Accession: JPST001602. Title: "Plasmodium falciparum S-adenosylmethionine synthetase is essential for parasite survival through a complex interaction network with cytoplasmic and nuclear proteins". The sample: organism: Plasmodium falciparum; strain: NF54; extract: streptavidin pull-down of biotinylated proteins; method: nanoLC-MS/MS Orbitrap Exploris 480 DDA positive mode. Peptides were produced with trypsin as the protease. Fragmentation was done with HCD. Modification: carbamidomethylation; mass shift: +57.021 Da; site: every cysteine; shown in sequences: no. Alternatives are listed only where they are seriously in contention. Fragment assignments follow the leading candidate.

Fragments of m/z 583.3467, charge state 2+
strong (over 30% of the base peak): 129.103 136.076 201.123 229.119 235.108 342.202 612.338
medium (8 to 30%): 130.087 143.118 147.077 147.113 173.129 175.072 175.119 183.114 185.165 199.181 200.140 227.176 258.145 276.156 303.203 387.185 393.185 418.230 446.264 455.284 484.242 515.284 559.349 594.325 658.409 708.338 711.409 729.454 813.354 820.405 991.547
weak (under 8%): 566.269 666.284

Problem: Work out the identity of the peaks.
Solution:
129.103 → y1-H2O
130.087 → y1-NH3
147.113 → y1
199.181 → int. LL-CO
201.123 → a2
227.176 → int. LL
229.119 → b2
258.145 → y5(2+)
303.203 → y3
342.202 → b3
418.230 → y4
455.284 → b4
515.284 → y5
612.338 → y6
711.409 → y7

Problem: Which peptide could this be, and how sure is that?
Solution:
1. VELLVPPN(+0.98)GVK	98%

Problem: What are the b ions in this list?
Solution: b2, b3 and b4.

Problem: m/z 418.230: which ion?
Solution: It is y4 at m/z 418.230: the last 4 residues (NGVK), charge 1+.